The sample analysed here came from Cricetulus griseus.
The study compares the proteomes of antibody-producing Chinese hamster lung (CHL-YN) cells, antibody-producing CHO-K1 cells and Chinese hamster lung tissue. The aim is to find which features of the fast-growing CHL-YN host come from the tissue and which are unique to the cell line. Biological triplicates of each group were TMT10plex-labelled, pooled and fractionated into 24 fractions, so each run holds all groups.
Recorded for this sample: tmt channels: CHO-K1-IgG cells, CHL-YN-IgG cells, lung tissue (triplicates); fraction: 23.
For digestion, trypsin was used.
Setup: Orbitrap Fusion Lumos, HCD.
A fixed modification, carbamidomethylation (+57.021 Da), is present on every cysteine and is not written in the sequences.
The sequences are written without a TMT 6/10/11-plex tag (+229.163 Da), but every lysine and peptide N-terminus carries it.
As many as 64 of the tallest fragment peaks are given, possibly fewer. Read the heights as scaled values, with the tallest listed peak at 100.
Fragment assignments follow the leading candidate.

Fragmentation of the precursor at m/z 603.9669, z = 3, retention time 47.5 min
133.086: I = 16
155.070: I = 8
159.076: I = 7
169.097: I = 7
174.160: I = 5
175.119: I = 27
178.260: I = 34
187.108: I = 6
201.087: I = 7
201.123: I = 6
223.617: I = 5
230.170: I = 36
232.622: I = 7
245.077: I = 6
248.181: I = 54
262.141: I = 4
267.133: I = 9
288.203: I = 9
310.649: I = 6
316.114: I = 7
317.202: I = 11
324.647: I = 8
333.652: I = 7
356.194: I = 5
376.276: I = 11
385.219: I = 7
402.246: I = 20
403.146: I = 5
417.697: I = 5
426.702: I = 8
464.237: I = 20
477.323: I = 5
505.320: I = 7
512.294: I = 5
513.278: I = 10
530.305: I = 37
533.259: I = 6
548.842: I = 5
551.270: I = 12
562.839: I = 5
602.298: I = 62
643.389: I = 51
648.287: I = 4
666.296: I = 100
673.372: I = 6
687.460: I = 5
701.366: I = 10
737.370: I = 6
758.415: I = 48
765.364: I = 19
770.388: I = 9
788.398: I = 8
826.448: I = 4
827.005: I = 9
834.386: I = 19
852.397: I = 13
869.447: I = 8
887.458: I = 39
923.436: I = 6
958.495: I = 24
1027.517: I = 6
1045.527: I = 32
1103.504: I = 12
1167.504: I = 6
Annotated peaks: {"y1": 175.12, "y2": 288.20, "y3": 402.25, "y4": 530.31, "y5": 643.39, "y6": 758.42, "y7": 887.46, "y8": 958.50, "y9": 1045.53, "b1": 317.20, "b2": 464.24, "b3": 551.27, "b4": 666.30, "b5": 765.36, "b6": 852.40, "b7": 923.44, "b9": 1167.50, "y3-NH3": 385.22, "y4-H2O": 512.29, "y4-NH3": 513.28, "y7-H2O": 869.45, "y9-H2O": 1027.52, "b3-H2O": 533.26, "b4-CH4SO": 602.30, "b4-H2O": 648.29, "b5-CH4SO": 701.37, "b6-CH4SO": 788.40, "b6-H2O": 834.39, "b9-CH4SO": 1103.50, "a5": 737.37, "int SA": 159.08, "int VS-H2O": 169.10, "int VS": 187.11, "int AE": 201.09, "int ED": 245.08, "int AED": 316.11, "int IQN": 356.19, "int SAED": 403.15, "intact tag": 230.17}
Top candidate: SM[Oxidation]SDVSAEDIQNLR
How sure: 0.99
Competing matches: none
Modifications: oxidation on M2
Calculated mass: 1808.8777 Da
Precursor error: +0.6 ppm
Matched intensity: 75%
Bond coverage: 13 of 13
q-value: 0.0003
Observed mass: 1808.879 Da
Order not fixed by the main ion series: none